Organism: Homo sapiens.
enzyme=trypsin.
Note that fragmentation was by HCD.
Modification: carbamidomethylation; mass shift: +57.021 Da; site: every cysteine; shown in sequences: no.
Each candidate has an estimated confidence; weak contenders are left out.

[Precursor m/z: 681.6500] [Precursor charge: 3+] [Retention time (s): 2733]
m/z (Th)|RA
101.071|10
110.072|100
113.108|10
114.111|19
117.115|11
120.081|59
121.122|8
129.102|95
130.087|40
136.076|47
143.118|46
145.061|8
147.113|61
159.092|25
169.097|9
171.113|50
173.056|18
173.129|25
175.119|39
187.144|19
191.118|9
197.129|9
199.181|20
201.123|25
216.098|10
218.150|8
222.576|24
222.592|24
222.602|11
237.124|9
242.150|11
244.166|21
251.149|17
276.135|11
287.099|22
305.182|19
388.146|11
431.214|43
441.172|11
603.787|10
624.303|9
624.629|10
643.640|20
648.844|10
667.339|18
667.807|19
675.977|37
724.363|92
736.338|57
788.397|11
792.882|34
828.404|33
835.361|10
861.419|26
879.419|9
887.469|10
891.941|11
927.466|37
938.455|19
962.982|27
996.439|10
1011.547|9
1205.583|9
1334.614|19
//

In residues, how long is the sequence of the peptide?
Length: 19 residues.

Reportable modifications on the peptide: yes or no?
No, none.

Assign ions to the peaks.
y1 +K (147.11), y2 +A (218.15), y3 +S (305.18), y6 +FSQ (667.34), y7 +G (724.36), y8 +H (861.42), y8^2+ (431.21), y12 (1334.61), y12^2+ (667.81), y13^2+ +H (736.34), y14^2+ +L (792.88), y15^2+ +A (828.40), y17^3+ +NT (624.30), b2 +DG (173.06), b3 +N (287.10), b4 +T (388.15), b10 (996.44), y1-H2O (129.10), y1-NH3 (130.09), y2-NH3 (201.12), b5-H2O (441.17), a2 (145.06), p-NH3^3+ (675.98), int(NT) (216.10), int(LH) (251.15), immonium Q (101.07), immonium H (110.07), immonium F (120.08), immonium W (159.09)

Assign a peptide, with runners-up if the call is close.
DGNTALHEASWHGFSQSAK, probability 99%